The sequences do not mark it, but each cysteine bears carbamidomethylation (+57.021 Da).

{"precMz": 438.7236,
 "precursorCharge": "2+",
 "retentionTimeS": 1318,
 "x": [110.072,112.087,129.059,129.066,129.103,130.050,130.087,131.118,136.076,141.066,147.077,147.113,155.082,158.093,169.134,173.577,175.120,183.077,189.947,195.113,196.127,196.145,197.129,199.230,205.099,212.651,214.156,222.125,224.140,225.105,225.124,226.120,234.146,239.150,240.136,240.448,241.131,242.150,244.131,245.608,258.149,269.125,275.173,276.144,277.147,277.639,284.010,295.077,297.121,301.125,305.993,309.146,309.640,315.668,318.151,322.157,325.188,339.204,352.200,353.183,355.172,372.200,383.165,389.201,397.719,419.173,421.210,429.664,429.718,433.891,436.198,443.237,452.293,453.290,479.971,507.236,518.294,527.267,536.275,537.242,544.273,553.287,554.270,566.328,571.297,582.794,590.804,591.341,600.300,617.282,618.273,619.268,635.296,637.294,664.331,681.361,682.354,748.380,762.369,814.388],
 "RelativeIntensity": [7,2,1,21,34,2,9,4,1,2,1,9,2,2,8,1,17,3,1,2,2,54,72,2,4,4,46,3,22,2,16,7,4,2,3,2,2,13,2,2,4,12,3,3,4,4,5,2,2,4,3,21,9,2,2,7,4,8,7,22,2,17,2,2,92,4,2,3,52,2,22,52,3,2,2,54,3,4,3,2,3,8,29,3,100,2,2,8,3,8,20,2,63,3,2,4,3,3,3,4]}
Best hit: QIQANM(+15.99)R (prob. 0.99)
PTMs: oxidation on M6
Calculated mass: 875.4283 Da
Precursor mass error: +4.9 ppm
Matched intensity: 49%
Taxon: Homo sapiens
Stretches of unproven order: none
Explained peaks: 112.087 [immonium R-NH3], 158.093 [y1-NH3], 175.120 [y1], 214.156 [a2], 224.140 [b2-H2O], 225.124 [b2-NH3], 242.150 [b2], 245.608 [y4-NH3++], 309.640 [y5-NH3++], 318.151 [y5++], 322.157 [y2], 352.200 [b3-H2O], 353.183 [b3-NH3], 372.200 [y3-CH4SO], 419.173 [y3-NH3], 429.718 [prec-H2O++], 436.198 [y3], 443.237 [y4-CH4SO], 507.236 [y4], 571.297 [y5-CH4SO], 618.273 [y5-NH3], 635.296 [y5], 748.380 [y6]

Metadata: In terms of species, the sample is from Homo sapiens. The peptides result from digestion with trypsin. Ions fragmented via HCD.